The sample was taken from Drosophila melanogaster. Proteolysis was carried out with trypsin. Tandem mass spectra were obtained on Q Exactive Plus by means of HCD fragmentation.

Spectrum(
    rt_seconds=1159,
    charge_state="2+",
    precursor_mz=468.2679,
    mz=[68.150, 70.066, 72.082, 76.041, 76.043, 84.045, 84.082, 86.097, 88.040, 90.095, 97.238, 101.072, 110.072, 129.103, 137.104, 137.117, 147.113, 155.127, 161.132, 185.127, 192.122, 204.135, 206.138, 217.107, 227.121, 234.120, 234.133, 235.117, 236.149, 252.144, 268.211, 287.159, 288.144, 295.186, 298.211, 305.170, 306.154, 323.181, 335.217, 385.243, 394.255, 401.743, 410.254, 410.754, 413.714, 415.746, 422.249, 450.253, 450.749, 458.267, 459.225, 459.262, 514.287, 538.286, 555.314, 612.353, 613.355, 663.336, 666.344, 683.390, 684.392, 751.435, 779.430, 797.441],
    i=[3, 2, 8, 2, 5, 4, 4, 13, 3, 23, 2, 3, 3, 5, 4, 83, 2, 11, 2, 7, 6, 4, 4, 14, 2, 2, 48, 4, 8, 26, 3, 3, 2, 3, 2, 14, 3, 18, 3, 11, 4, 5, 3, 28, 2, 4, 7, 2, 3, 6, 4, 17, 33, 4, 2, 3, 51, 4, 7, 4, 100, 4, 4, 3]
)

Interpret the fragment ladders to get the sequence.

At charge 2+, a precursor m/z of 468.2679 gives a neutral mass of 934.521 Da.

y ions in order from the C-terminus, measured from water plus a proton (19.018):
y1 185.127: +166.109 = R(+10.01)
y2 298.211: +113.084 = L/I
y3 385.243: +87.032 = S
y4 514.287: +129.044 = E
y5 613.355: +99.068 = V
y6 684.392: +71.037 = A
How far from the last y ion to MH+? 251.14 = a gap, left open

b series | from N-terminus | start H+ (1.007):
b? 252.144: +251.137 = a gap, left open
b? 323.181: +71.037 = A
b? 422.249: +99.068 = V

Together the steps give <251.137>AVESLR(+10.01), with each open stretch written as its mass. L stands for leucine or isoleucine, which have the same mass.

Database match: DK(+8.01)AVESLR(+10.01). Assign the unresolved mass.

The gap of 251.137 is DK(+8.01), calculated 251.136.
The whole peptide comes to 934.520 Da, against 934.521 measured.

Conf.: 0.99
Ions assigned:
72.082: imm. V
84.045: imm. E-H2O
86.097: imm. L/I
88.040: a1
185.127: y1
234.133: b2-H2O
235.117: b2-NH3
252.144: b2
295.186: a3
298.211: y2
305.170: b3-H2O
306.154: b3-NH3
323.181: b3
385.243: y3
394.255: a4
410.754: y7^2
422.249: b4
459.262: precursor-H2O^2
514.287: y4
613.355: y5
684.392: y6